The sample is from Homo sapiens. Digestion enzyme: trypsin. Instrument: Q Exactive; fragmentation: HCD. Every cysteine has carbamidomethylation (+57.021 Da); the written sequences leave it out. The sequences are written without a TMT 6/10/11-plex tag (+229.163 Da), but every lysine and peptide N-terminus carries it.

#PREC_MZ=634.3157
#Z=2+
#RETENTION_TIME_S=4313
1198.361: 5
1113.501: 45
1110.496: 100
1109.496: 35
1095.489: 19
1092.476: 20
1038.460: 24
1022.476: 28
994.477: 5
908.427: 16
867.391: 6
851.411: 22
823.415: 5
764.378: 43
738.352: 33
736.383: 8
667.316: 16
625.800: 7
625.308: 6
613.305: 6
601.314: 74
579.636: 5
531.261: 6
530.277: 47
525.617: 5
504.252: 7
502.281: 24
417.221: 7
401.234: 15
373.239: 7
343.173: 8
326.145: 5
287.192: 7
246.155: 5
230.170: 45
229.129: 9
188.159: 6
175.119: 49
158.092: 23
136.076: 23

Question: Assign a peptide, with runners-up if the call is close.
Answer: GNEAYSGNAR, firm, 99%

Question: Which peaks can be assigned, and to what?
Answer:
imm(Y) 136.076
y1-NH3 158.092
y1 175.119
y2-NH3 229.129
whole tag 230.170
y2 246.155
b1 287.192
y3-NH3 343.173
a2 373.239
b2 401.234
y4 417.221
a3 502.281
y5 504.252
b3 530.277
b4 601.314
prec-H2O++ 625.308
prec-NH3++ 625.800
y6 667.316
a5 736.383
y7 738.352
b5 764.378
a6 823.415
b6 851.411
y8 867.391
b7 908.427
a8 994.477
b8 1022.476